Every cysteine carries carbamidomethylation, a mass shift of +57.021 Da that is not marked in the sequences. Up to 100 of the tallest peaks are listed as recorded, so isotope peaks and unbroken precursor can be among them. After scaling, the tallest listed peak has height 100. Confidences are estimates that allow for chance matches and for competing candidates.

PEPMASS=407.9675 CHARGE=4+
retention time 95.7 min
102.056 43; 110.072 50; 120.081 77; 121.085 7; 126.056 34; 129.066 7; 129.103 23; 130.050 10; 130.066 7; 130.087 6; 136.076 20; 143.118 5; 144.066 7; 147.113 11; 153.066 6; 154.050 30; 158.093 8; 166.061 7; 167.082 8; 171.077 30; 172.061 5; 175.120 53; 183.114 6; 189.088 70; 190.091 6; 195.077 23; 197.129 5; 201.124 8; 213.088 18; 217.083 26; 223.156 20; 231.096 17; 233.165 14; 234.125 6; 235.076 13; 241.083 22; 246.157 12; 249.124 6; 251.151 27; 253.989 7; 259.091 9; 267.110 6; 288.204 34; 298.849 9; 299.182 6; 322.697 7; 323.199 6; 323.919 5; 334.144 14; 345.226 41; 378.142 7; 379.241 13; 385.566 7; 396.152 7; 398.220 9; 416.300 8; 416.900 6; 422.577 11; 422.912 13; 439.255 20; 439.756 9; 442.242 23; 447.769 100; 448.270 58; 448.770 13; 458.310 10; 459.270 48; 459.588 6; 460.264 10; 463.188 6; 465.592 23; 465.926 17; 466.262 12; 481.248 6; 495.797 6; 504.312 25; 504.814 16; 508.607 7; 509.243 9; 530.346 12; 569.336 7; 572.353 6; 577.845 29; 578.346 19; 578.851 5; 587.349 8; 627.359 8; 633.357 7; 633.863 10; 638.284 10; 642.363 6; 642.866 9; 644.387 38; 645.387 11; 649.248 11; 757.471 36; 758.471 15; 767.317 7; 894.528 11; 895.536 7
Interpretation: SEEEFIHINNKLR - 0.99
Formula: C71H113N21O23
Calculated monoisotopic mass: 1627.8318 Da
Mass error: +5.6 ppm
Cleavages seen: 11 of 12
Protein's organism: Homo sapiens
Residues whose order the peaks leave open: S1-E2
Peak assignments: {"175.120": "y1 +R", "288.204": "y2 +L", "416.300": "y3 +K", "530.346": "y4 +N", "644.387": "y5 +N", "322.697": "y5++", "757.471": "y6 +I", "379.241": "y6++", "894.528": "y7 +H", "447.769": "y7++", "298.849": "y7+++", "504.312": "y8++ +I", "577.845": "y9++ +F", "385.566": "y9+++", "642.363": "y10++ +E", "217.083": "b2 +SE", "158.093": "y1-NH3", "627.359": "y5-NH3", "439.255": "y7-NH3++", "495.797": "y8-NH3++", "569.336": "y9-NH3++", "633.357": "y10-H2O++", "189.088": "a2", "223.156": "int. IH-CO", "231.096": "int. EE-CO", "241.083": "int. EE-H2O", "251.151": "int. IH", "259.091": "int. EE", "398.220": "int. FIH", "102.056": "immonium E", "110.072": "immonium H", "120.081": "immonium F", "121.085": "immonium F isotope", "190.091": "a2 isotope", "299.182": "y7+++ isotope", "323.199": "y5++ isotope", "439.756": "y7-NH3++ isotope", "448.270": "y7++ isotope", "448.770": "y7++ 2nd isotope", "504.814": "y8++ isotope", "578.346": "y9++ isotope", "578.851": "y9++ 2nd isotope", "633.863": "y10-H2O++ isotope", "642.866": "y10++ isotope", "645.387": "y5 isotope", "758.471": "y6 isotope", "895.536": "y7 isotope"}

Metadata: This sample is of Homo sapiens origin. Sample details: material: colorectal tissue, microdissected cells (FFPE); clinical group: adenoma. For digestion, trypsin was used. Precursors were fragmented using HCD.